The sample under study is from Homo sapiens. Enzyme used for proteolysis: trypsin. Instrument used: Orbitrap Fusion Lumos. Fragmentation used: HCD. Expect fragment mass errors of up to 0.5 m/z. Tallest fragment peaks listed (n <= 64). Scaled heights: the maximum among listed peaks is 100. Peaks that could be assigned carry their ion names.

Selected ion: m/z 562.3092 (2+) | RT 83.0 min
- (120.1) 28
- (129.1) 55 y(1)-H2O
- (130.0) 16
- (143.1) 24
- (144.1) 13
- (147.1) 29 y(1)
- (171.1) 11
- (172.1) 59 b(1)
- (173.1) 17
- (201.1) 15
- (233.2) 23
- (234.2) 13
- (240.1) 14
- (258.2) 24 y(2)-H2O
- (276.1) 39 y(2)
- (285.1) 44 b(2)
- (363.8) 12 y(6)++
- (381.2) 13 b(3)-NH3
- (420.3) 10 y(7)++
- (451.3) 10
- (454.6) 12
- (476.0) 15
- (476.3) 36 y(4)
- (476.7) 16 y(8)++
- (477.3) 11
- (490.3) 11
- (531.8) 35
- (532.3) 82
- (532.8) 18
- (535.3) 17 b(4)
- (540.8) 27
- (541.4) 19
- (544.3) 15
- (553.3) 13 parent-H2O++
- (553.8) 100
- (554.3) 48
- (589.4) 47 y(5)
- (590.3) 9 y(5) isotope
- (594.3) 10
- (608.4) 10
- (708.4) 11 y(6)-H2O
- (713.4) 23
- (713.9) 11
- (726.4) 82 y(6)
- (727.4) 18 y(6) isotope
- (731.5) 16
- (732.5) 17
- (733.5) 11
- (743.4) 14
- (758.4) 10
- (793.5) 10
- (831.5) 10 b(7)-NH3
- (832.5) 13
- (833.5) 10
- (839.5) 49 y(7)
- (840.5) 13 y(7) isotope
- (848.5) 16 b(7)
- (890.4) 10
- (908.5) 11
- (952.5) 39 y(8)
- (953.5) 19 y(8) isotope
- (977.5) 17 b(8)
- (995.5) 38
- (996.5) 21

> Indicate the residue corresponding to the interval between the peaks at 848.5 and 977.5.
A residue mass of 129.0, that of glutamate (E), matches the observed gap of 129.0.

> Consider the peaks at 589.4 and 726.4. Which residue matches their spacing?
A difference of 137.0 is observed; it matches histidine (H), residue mass 137.1.

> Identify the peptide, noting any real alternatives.
(+43.01)-QLLHLAEEK - probable

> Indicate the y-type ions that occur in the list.
y1, y2, y4, y5, y6, y7 and y8.